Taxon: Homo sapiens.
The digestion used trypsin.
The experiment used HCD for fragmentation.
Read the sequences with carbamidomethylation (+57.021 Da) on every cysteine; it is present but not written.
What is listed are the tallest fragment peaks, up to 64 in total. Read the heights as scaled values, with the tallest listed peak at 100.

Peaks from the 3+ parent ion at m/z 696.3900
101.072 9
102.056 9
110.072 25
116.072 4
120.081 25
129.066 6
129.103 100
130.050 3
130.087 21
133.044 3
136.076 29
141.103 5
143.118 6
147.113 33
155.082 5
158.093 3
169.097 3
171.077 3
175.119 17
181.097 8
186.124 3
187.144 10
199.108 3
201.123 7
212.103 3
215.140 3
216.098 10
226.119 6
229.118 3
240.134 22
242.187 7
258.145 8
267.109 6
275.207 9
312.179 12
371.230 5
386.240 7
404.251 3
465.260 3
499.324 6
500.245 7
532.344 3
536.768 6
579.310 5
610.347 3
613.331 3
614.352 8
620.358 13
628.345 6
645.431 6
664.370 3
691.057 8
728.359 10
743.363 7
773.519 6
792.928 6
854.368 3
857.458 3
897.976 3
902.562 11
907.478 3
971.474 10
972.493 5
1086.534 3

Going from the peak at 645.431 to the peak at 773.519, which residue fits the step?
Observed 128.088, residue mass 128.095, matched to lysine (K).

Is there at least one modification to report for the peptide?
No reportable modification.

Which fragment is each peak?
147.11 y1, 275.21 y2, 404.25 y3, 532.34 y4, 645.43 y5, 773.52 y6, 902.56 y7, 620.36 y15+++, 229.12 b2, 613.33 b5, 728.36 b6, 971.47 b8, 536.77 b9++, 129.10 y1-H2O, 130.09 y1-NH3, 386.24 y3-H2O, 499.32 y8-H2O++, 897.98 b15-H2O++, 201.12 a2, 371.23 int IEK, 500.25 int DLRD, 102.06 E immonium

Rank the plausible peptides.
LDLRDDKDTIEKLKEKK
Match confidence: 90%